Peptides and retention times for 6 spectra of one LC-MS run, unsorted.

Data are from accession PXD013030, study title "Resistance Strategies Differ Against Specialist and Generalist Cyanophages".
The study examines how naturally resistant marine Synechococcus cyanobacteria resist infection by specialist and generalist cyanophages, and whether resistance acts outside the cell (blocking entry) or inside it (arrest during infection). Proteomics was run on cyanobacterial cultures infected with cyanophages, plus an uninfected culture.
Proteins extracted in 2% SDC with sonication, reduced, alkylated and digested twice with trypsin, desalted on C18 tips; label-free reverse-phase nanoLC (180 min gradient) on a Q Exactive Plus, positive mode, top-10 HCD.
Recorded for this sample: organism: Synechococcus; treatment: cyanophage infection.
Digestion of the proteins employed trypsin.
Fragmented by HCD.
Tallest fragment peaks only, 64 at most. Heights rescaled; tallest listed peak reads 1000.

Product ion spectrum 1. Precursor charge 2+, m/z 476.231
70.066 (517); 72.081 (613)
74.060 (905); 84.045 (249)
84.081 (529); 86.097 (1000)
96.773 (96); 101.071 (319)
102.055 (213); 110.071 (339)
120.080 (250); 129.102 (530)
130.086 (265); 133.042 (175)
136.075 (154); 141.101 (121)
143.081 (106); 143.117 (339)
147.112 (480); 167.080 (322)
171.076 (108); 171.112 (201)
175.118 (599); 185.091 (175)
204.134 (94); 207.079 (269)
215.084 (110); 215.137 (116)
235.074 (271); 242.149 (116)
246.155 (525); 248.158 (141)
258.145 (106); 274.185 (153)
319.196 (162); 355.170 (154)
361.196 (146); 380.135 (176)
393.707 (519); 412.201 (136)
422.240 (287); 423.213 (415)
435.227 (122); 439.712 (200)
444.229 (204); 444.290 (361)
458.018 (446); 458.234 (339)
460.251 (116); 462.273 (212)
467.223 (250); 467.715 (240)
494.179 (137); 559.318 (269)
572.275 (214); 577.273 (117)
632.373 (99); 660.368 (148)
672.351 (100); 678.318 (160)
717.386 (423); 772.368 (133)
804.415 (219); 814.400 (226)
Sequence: M(ox)SGTDGLVR, probability 0.99
Assignments:
70.066 (517) "unknown"; 72.081 (613) "imm(V)"
74.060 (905) "imm(T)"; 84.045 (249) "unknown"
84.081 (529) "unknown"; 86.097 (1000) "imm(L/I)"
96.773 (96) "unknown"; 101.071 (319) "unknown"
102.055 (213) "unknown"; 110.071 (339) "unknown"
120.080 (250) "unknown"; 129.102 (530) "unknown"
130.086 (265) "unknown"; 133.042 (175) "unknown"
136.075 (154) "unknown"; 141.101 (121) "unknown"
143.081 (106) "unknown"; 143.117 (339) "unknown"
147.112 (480) "unknown"; 167.080 (322) "unknown"
171.076 (108) "b2-64"; 171.112 (201) "unknown"
175.118 (599) "y1"; 185.091 (175) "unknown"
204.134 (94) "unknown"; 207.079 (269) "a2"
215.084 (110) "unknown"; 215.137 (116) "unknown"
235.074 (271) "b2"; 242.149 (116) "unknown"
246.155 (525) "unknown"; 248.158 (141) "unknown"
258.145 (106) "unknown"; 274.185 (153) "y2"
319.196 (162) "unknown"; 355.170 (154) "unknown"
361.196 (146) "unknown"; 380.135 (176) "unknown"
393.707 (519) "y8-18^2"; 412.201 (136) "unknown"
422.240 (287) "unknown"; 423.213 (415) "unknown"
435.227 (122) "unknown"; 439.712 (200) "unknown"
444.229 (204) "precursor-64^2"; 444.290 (361) "y4"
458.018 (446) "unknown"; 458.234 (339) "unknown"
460.251 (116) "unknown"; 462.273 (212) "unknown"
467.223 (250) "precursor-18^2"; 467.715 (240) "precursor-17^2"
494.179 (137) "unknown"; 559.318 (269) "y5"
572.275 (214) "unknown"; 577.273 (117) "unknown"
632.373 (99) "unknown"; 660.368 (148) "y6"
672.351 (100) "unknown"; 678.318 (160) "unknown"
717.386 (423) "y7"; 772.368 (133) "unknown"
804.415 (219) "y8"; 814.400 (226) "unknown"
tR = 71.0 min

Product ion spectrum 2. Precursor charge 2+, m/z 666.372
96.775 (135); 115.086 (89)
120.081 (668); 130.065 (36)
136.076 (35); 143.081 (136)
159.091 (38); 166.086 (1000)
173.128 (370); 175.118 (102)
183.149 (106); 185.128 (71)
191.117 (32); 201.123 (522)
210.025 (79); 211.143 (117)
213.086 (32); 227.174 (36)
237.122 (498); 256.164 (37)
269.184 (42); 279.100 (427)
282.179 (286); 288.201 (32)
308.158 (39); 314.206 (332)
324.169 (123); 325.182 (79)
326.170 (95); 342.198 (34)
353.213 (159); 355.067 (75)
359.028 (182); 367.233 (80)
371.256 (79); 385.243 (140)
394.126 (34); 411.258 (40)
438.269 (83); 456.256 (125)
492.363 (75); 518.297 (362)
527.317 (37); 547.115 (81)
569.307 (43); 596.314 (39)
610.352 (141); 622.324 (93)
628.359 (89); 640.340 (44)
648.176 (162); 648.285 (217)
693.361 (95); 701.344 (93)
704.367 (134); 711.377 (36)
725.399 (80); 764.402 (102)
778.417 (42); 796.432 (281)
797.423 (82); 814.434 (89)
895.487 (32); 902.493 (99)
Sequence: SLLAAATWPLAAF, probability 0.99
Assignments:
96.775 (135) "unknown"; 115.086 (89) "internal AA-28"
120.081 (668) "imm(F)"; 130.065 (36) "unknown"
136.076 (35) "unknown"; 143.081 (136) "internal AA"
159.091 (38) "imm(W)"; 166.086 (1000) "y1"
173.128 (370) "a2"; 175.118 (102) "unknown"
183.149 (106) "internal PL-28"; 185.128 (71) "internal LA"
191.117 (32) "unknown"; 201.123 (522) "b2"
210.025 (79) "unknown"; 211.143 (117) "internal PL"
213.086 (32) "unknown"; 227.174 (36) "internal LL"
237.122 (498) "y2"; 256.164 (37) "internal LAA"
269.184 (42) "unknown"; 279.100 (427) "unknown"
282.179 (286) "internal PLA"; 288.201 (32) "unknown"
308.158 (39) "y3"; 314.206 (332) "b3"
324.169 (123) "unknown"; 325.182 (79) "unknown"
326.170 (95) "unknown"; 342.198 (34) "unknown"
353.213 (159) "unknown"; 355.067 (75) "unknown"
359.028 (182) "unknown"; 367.233 (80) "b4-18"
371.256 (79) "unknown"; 385.243 (140) "b4"
394.126 (34) "unknown"; 411.258 (40) "unknown"
438.269 (83) "b5-18"; 456.256 (125) "unknown"
492.363 (75) "unknown"; 518.297 (362) "y5"
527.317 (37) "b6"; 547.115 (81) "unknown"
569.307 (43) "unknown"; 596.314 (39) "unknown"
610.352 (141) "b7-18"; 622.324 (93) "unknown"
628.359 (89) "b7"; 640.340 (44) "unknown"
648.176 (162) "unknown"; 648.285 (217) "unknown"
693.361 (95) "unknown"; 701.344 (93) "unknown"
704.367 (134) "y6"; 711.377 (36) "unknown"
725.399 (80) "unknown"; 764.402 (102) "unknown"
778.417 (42) "unknown"; 796.432 (281) "b8-18"
797.423 (82) "unknown"; 814.434 (89) "unknown"
895.487 (32) "unknown"; 902.493 (99) "unknown"
tR = 230.6 min

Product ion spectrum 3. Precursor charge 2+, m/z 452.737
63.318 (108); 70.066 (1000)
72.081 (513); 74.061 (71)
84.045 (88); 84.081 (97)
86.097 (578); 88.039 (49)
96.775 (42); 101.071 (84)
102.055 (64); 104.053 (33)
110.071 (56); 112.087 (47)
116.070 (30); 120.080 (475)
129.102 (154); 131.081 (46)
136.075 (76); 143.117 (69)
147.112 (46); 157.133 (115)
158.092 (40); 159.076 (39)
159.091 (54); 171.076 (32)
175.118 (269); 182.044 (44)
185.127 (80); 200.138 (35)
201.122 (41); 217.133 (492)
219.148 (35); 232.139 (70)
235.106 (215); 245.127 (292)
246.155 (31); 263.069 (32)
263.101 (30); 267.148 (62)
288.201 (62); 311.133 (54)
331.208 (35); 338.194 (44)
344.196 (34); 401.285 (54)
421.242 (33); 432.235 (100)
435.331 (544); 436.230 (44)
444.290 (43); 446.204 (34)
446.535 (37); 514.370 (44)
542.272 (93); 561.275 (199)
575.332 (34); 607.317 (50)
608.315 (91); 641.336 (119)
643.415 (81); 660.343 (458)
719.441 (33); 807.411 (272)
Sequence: PFVEWAR, probability 0.99
Assignments:
63.318 (108) "unknown"; 70.066 (1000) "imm(P)"
72.081 (513) "imm(V)"; 74.061 (71) "unknown"
84.045 (88) "imm(E-18)"; 84.081 (97) "unknown"
86.097 (578) "unknown"; 88.039 (49) "unknown"
96.775 (42) "unknown"; 101.071 (84) "unknown"
102.055 (64) "imm(E)"; 104.053 (33) "unknown"
110.071 (56) "unknown"; 112.087 (47) "imm(R-17)"
116.070 (30) "unknown"; 120.080 (475) "imm(F)"
129.102 (154) "unknown"; 131.081 (46) "unknown"
136.075 (76) "unknown"; 143.117 (69) "unknown"
147.112 (46) "unknown"; 157.133 (115) "unknown"
158.092 (40) "y1-17"; 159.076 (39) "unknown"
159.091 (54) "imm(W)"; 171.076 (32) "unknown"
175.118 (269) "y1"; 182.044 (44) "unknown"
185.127 (80) "unknown"; 200.138 (35) "unknown"
201.122 (41) "unknown"; 217.133 (492) "a2"
219.148 (35) "unknown"; 232.139 (70) "unknown"
235.106 (215) "unknown"; 245.127 (292) "b2"
246.155 (31) "y2"; 263.069 (32) "unknown"
263.101 (30) "unknown"; 267.148 (62) "unknown"
288.201 (62) "unknown"; 311.133 (54) "unknown"
331.208 (35) "unknown"; 338.194 (44) "unknown"
344.196 (34) "b3"; 401.285 (54) "unknown"
421.242 (33) "unknown"; 432.235 (100) "y3"
435.331 (544) "unknown"; 436.230 (44) "unknown"
444.290 (43) "unknown"; 446.204 (34) "unknown"
446.535 (37) "unknown"; 514.370 (44) "unknown"
542.272 (93) "unknown"; 561.275 (199) "y4"
575.332 (34) "unknown"; 607.317 (50) "unknown"
608.315 (91) "unknown"; 641.336 (119) "unknown"
643.415 (81) "unknown"; 660.343 (458) "y5"
719.441 (33) "unknown"; 807.411 (272) "y6"
tR = 145.2 min

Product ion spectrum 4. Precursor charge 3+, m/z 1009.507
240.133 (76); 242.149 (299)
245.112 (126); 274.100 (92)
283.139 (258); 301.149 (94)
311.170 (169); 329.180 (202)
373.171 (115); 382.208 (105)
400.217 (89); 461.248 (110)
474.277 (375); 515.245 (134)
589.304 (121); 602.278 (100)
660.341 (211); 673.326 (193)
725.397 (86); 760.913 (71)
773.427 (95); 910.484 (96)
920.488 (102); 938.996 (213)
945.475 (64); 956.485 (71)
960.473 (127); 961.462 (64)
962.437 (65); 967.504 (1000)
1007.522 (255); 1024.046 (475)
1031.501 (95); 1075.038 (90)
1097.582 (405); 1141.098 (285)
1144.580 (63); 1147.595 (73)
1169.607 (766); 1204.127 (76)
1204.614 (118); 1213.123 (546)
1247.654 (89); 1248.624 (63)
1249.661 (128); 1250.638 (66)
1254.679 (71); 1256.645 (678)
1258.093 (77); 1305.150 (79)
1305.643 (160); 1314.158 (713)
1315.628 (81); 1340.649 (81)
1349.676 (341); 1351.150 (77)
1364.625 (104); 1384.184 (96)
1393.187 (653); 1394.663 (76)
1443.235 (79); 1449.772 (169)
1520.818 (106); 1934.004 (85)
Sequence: AAVSADSSGSFIGGGELASLK(glut)SFIADGNKR, probability 0.90
Assignments:
240.133 (76) "unknown"; 242.149 (299) "b3"
245.112 (126) "unknown"; 274.100 (92) "unknown"
283.139 (258) "unknown"; 301.149 (94) "unknown"
311.170 (169) "b4-18"; 329.180 (202) "b4"
373.171 (115) "internal VSAD"; 382.208 (105) "b5-18"
400.217 (89) "b5"; 461.248 (110) "unknown"
474.277 (375) "y4"; 515.245 (134) "b6"
589.304 (121) "y5"; 602.278 (100) "b7"
660.341 (211) "y6"; 673.326 (193) "unknown"
725.397 (86) "y12^2"; 760.913 (71) "y13^2"
773.427 (95) "y7"; 910.484 (96) "y16^2"
920.488 (102) "y8"; 938.996 (213) "y17^2"
945.475 (64) "unknown"; 956.485 (71) "unknown"
960.473 (127) "unknown"; 961.462 (64) "unknown"
962.437 (65) "b11-18"; 967.504 (1000) "y18^2"
1007.522 (255) "y9"; 1024.046 (475) "y19^2"
1031.501 (95) "unknown"; 1075.038 (90) "unknown"
1097.582 (405) "y20^2"; 1141.098 (285) "y21^2"
1144.580 (63) "unknown"; 1147.595 (73) "unknown"
1169.607 (766) "y22^2"; 1204.127 (76) "y23-18^2"
1204.614 (118) "y23-17^2"; 1213.123 (546) "y23^2"
1247.654 (89) "y24-18^2"; 1248.624 (63) "unknown"
1249.661 (128) "y10"; 1250.638 (66) "unknown"
1254.679 (71) "unknown"; 1256.645 (678) "y24^2"
1258.093 (77) "unknown"; 1305.150 (79) "y25-18^2"
1305.643 (160) "b27^2"; 1314.158 (713) "y25^2"
1315.628 (81) "unknown"; 1340.649 (81) "y26-18^2"
1349.676 (341) "y26^2"; 1351.150 (77) "unknown"
1364.625 (104) "unknown"; 1384.184 (96) "y27-18^2"
1393.187 (653) "y27^2"; 1394.663 (76) "unknown"
1443.235 (79) "unknown"; 1449.772 (169) "y12"
1520.818 (106) "y13"; 1934.004 (85) "y18"
tR = 214.8 min

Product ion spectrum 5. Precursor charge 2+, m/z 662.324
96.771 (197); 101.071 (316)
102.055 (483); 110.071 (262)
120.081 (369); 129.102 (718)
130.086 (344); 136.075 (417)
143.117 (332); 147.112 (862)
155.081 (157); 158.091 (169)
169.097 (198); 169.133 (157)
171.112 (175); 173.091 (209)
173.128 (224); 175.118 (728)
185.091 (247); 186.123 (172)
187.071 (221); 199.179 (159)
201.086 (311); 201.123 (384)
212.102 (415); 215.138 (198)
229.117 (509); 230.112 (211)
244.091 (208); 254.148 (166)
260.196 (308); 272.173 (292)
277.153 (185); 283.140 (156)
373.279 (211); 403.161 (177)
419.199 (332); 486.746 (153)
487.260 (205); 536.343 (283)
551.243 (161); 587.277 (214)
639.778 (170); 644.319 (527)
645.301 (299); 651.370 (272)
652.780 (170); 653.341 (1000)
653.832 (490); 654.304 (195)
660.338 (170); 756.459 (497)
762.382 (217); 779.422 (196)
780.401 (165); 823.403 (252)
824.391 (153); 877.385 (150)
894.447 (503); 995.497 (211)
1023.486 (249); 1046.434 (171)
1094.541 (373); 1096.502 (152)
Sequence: QTAEDQN(deam)YLIK, probability 0.98
Assignments:
96.771 (197) "unknown"; 101.071 (316) "a1"
102.055 (483) "imm(E)"; 110.071 (262) "unknown"
120.081 (369) "unknown"; 129.102 (718) "y1-18"
130.086 (344) "y1-17"; 136.075 (417) "imm(Y)"
143.117 (332) "unknown"; 147.112 (862) "y1"
155.081 (157) "unknown"; 158.091 (169) "unknown"
169.097 (198) "unknown"; 169.133 (157) "unknown"
171.112 (175) "unknown"; 173.091 (209) "unknown"
173.128 (224) "unknown"; 175.118 (728) "unknown"
185.091 (247) "unknown"; 186.123 (172) "unknown"
187.071 (221) "unknown"; 199.179 (159) "unknown"
201.086 (311) "unknown"; 201.123 (384) "unknown"
212.102 (415) "b2-18"; 215.138 (198) "unknown"
229.117 (509) "unknown"; 230.112 (211) "b2"
244.091 (208) "unknown"; 254.148 (166) "unknown"
260.196 (308) "y2"; 272.173 (292) "unknown"
277.153 (185) "unknown"; 283.140 (156) "b3-18"
373.279 (211) "y3"; 403.161 (177) "unknown"
419.199 (332) "unknown"; 486.746 (153) "unknown"
487.260 (205) "unknown"; 536.343 (283) "y4"
551.243 (161) "unknown"; 587.277 (214) "unknown"
639.778 (170) "unknown"; 644.319 (527) "unknown"
645.301 (299) "unknown"; 651.370 (272) "y5"
652.780 (170) "unknown"; 653.341 (1000) "unknown"
653.832 (490) "unknown"; 654.304 (195) "unknown"
660.338 (170) "unknown"; 756.459 (497) "unknown"
762.382 (217) "unknown"; 779.422 (196) "y6"
780.401 (165) "unknown"; 823.403 (252) "unknown"
824.391 (153) "unknown"; 877.385 (150) "unknown"
894.447 (503) "y7"; 995.497 (211) "unknown"
1023.486 (249) "y8"; 1046.434 (171) "b9-18"
1094.541 (373) "y9"; 1096.502 (152) "unknown"
tR = 109.3 min

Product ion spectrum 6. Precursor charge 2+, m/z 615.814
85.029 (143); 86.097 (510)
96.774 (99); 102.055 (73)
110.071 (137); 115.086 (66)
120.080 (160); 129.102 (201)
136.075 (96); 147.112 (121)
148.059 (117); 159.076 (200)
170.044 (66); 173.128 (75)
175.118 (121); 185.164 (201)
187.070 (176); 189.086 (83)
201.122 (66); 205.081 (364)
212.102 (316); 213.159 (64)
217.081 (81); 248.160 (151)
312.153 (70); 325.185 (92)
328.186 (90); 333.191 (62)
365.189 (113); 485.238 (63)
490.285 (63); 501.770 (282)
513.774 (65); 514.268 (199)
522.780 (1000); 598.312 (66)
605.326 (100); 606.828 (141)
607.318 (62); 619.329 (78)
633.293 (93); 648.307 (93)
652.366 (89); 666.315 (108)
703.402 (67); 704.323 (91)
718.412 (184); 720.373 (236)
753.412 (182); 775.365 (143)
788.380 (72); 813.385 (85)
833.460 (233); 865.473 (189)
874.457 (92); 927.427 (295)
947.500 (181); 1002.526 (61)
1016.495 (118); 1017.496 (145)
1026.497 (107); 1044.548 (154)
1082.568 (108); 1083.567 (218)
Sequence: DAPNLTELETK, probability 0.99
Assignments:
85.029 (143) "unknown"; 86.097 (510) "imm(L/I)"
96.774 (99) "unknown"; 102.055 (73) "imm(E)"
110.071 (137) "unknown"; 115.086 (66) "unknown"
120.080 (160) "unknown"; 129.102 (201) "y1-18"
136.075 (96) "unknown"; 147.112 (121) "y1"
148.059 (117) "unknown"; 159.076 (200) "a2"
170.044 (66) "unknown"; 173.128 (75) "unknown"
175.118 (121) "unknown"; 185.164 (201) "unknown"
187.070 (176) "b2"; 189.086 (83) "unknown"
201.122 (66) "unknown"; 205.081 (364) "unknown"
212.102 (316) "unknown"; 213.159 (64) "unknown"
217.081 (81) "unknown"; 248.160 (151) "y2"
312.153 (70) "unknown"; 325.185 (92) "internal PNL"
328.186 (90) "unknown"; 333.191 (62) "unknown"
365.189 (113) "unknown"; 485.238 (63) "unknown"
490.285 (63) "y4"; 501.770 (282) "unknown"
513.774 (65) "y9-18^2"; 514.268 (199) "y9-17^2"
522.780 (1000) "y9^2"; 598.312 (66) "unknown"
605.326 (100) "unknown"; 606.828 (141) "unknown"
607.318 (62) "unknown"; 619.329 (78) "y5"
633.293 (93) "unknown"; 648.307 (93) "unknown"
652.366 (89) "unknown"; 666.315 (108) "unknown"
703.402 (67) "unknown"; 704.323 (91) "unknown"
718.412 (184) "unknown"; 720.373 (236) "y6"
753.412 (182) "unknown"; 775.365 (143) "unknown"
788.380 (72) "unknown"; 813.385 (85) "unknown"
833.460 (233) "y7"; 865.473 (189) "unknown"
874.457 (92) "unknown"; 927.427 (295) "unknown"
947.500 (181) "y8"; 1002.526 (61) "unknown"
1016.495 (118) "unknown"; 1017.496 (145) "unknown"
1026.497 (107) "unknown"; 1044.548 (154) "y9"
1082.568 (108) "unknown"; 1083.567 (218) "unknown"
tR = 138.3 min